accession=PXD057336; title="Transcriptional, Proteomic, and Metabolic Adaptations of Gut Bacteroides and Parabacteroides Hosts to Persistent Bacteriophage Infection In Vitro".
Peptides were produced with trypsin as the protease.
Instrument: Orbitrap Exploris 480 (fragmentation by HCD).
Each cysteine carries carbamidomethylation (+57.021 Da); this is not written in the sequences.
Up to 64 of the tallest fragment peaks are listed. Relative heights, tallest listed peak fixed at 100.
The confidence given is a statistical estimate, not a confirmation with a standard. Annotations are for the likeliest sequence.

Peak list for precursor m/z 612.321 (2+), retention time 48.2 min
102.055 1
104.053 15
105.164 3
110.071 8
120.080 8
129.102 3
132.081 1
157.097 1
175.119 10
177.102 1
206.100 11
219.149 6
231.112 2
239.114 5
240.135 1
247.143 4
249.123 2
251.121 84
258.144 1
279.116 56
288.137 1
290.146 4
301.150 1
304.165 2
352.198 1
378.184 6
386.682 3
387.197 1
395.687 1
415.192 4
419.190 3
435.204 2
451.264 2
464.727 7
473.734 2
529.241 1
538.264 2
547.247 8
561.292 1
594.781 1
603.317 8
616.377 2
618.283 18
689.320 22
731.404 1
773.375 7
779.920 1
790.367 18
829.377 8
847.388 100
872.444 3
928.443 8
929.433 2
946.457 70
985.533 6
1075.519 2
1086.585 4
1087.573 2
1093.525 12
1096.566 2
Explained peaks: [(175.119, "y1 +R"), (561.292, "y5"), (773.375, "y7 +PD"), (387.197, "y7^2+"), (872.444, "y8 +V"), (985.533, "y9 +I"), (1086.585, "y10 +T"), (239.114, "b2 +HT"), (352.198, "b3 +I"), (451.264, "b4 +V"), (378.184, "y7-H2O^2+"), (603.317, "precursor-H2O^2+"), (102.055, "imm(E)"), (110.071, "imm(H)")]
Candidate peptides:
1. HTIVPDEISGR - high, 90%
Modifications: none; Matched intensity: 11%; Bonds covered: 6 of 10; Precursor neutral mass: 1222.627 Da
Looks chimeric with: MFVGTAAQEDR [z=2] - b2 279.116, y2 290.146, y3 419.190, b4 435.204, y4 547.247, y5 618.283, y6 689.320, y7 790.367, y8 847.388, y9 946.457, y10 1093.525